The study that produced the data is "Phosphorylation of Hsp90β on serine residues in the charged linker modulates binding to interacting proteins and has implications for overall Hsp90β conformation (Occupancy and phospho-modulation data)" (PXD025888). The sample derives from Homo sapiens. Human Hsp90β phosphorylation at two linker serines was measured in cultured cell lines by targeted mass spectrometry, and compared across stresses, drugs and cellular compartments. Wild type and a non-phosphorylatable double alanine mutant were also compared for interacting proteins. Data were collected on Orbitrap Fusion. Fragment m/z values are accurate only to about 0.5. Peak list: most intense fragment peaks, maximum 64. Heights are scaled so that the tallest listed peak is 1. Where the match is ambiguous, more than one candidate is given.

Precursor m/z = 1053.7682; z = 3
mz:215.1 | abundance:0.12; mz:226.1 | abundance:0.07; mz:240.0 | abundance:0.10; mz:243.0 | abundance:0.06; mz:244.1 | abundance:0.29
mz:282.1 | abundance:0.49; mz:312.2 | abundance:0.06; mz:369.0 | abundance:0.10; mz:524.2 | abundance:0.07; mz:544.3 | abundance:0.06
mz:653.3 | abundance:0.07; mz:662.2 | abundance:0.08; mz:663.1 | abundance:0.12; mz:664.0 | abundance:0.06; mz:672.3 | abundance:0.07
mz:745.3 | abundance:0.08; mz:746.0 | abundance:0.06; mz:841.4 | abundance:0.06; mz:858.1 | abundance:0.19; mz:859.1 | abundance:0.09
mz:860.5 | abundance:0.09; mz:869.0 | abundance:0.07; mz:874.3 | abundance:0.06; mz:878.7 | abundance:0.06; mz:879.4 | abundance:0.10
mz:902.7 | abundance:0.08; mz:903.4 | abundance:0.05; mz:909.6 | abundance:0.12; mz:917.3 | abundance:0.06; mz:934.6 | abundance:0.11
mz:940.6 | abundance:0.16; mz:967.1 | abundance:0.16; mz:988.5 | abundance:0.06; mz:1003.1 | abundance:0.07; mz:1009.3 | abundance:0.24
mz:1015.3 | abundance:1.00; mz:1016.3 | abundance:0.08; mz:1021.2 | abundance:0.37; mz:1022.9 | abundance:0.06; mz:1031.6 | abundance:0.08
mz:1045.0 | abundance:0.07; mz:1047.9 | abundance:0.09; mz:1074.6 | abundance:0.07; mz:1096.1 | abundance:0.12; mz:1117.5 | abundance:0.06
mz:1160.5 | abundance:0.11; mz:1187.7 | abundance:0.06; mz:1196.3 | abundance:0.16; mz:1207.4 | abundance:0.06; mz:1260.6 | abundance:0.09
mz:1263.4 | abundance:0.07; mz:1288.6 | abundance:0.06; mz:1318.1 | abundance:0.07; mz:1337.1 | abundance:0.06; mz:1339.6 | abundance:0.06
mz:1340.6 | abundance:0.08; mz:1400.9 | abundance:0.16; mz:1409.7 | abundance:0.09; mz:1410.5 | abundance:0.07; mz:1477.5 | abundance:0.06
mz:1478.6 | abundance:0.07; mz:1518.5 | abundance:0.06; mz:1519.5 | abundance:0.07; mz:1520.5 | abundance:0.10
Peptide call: EIS[+79.9663]DDEAEEEKGEKEEEDKDDEEKPK
Match confidence: almost certain, 99%
PTMs: phosphorylation on S3
Theoretical neutral mass: 3158.2824 Da
Mass error: +0.1 ppm
Intensity explained: 31%
Marked peaks:
* 244.1 = y2+ +PK
* 745.3 = y6+
* 860.5 = y7+ +D
* 988.5 = y8+ +K
* 874.3 = y14++
* 967.1 = y16++ +KG
* 1031.6 = y17++ +E
* 1096.1 = y18++ +E
* 1160.5 = y19++ +E
* 1196.3 = y20++ +A
* 1260.6 = y21++ +E
* 1318.1 = y22++ +D
* 879.4 = y22+++
* 243.0 = b2+ +EI
* 312.2 = b3-H3PO4+
* 1409.7 = b24-H3PO4++
* 215.1 = a2+
* 1021.2 = prec-H3PO4+++
* 1047.9 = prec-H2O+++